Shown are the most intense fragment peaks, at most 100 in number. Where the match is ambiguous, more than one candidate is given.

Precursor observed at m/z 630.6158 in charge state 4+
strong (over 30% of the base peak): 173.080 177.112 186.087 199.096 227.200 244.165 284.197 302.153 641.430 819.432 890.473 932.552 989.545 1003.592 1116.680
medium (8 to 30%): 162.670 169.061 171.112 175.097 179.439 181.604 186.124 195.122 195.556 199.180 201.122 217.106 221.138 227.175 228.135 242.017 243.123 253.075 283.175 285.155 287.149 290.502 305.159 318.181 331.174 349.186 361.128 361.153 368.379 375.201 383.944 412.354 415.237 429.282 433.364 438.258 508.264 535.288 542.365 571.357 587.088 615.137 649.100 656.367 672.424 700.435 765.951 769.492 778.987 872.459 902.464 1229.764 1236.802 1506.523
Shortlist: {"ANVAKATYAVMGLLIAYQVLK(cam)PK": "85%"}
Modified residues: carbamidomethylation on K21
Bonds covered: 16 of 22
From protein: Neb-cGP, isoform A (Neb-cGP, Q9W2U8)
Species: Drosophila melanogaster
Observed mass: 2518.434 Da
Peak annotations: b2-NH3 at 169.061 | b2 at 186.087 | y2 at 244.165 | internal GLL at 284.197 | b3 at 285.155 | internal AVM at 302.153 | internal MGLL at 415.237 | y3 at 429.282 | y4 at 542.365 | y5 at 641.430 | b7 at 656.367 | y12++ at 700.435 | y13++ at 765.951 | y6 at 769.492 | b8 at 819.432 | b9-H2O at 872.459 | b9 at 890.473 | y7 at 932.552 | b10 at 989.545 | y8 at 1003.592 | y9 at 1116.680 | y10 at 1229.764

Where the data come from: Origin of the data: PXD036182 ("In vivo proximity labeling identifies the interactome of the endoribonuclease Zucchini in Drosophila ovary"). In terms of species, the sample is from Drosophila melanogaster. Recorded for this sample: material: ovary; extract: streptavidin-enriched biotinylated peptides. The digestion used trypsin. Instrument used: Orbitrap Eclipse. Fragmentation used: HCD.